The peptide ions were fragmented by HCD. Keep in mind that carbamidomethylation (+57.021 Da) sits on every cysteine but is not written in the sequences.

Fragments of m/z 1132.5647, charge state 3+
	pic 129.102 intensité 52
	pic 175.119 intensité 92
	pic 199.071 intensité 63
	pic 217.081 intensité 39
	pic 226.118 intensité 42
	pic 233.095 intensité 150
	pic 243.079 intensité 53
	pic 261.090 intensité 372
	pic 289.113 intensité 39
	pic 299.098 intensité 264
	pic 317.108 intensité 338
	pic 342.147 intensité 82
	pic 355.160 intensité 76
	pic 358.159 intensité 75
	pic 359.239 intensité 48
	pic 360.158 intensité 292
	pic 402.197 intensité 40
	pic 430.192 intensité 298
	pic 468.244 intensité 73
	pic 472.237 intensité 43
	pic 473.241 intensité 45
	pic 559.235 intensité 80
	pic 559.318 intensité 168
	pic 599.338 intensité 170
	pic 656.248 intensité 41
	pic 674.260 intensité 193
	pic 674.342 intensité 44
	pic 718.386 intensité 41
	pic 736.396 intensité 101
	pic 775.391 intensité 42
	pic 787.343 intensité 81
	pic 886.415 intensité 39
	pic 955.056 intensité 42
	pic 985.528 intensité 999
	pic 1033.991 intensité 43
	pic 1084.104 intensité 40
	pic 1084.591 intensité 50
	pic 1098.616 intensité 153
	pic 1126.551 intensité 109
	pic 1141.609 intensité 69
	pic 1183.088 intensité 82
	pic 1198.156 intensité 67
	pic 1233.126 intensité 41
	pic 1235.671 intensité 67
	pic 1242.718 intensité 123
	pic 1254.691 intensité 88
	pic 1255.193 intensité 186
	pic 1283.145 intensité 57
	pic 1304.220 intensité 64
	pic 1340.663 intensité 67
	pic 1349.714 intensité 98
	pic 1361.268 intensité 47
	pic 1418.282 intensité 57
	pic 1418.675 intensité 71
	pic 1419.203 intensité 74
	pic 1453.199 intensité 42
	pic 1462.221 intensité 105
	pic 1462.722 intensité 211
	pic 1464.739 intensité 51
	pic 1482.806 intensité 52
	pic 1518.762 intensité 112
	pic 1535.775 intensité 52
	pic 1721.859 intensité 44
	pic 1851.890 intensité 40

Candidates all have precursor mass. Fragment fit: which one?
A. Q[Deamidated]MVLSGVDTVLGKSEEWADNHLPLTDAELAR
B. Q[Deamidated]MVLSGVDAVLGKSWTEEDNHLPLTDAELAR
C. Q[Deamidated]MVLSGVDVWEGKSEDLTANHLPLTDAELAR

A.

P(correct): 99%
Identified fragments:
y9: 985.53
b2: 261.09
b3: 360.16
y27++ M+1: 1462.72
y5: 559.32
y10: 1098.62
a2: 233.10
y28++: 1518.76
y20++: 1126.55
y27++: 1462.22
y12: 1349.71
y1: 175.12
b3-H2O: 342.15
y21++: 1183.09
y24++: 1340.66
y11: 1235.67
internal DT-H2O: 199.07
y23++: 1283.15
b2-H2O: 243.08
y14: 1535.78
y13: 1464.74
y3: 359.24
b4: 473.24
y6: 674.34
y15: 1721.86
y18++: 1033.99
y7: 775.39
internal GKSE: 402.20
internal DT: 217.08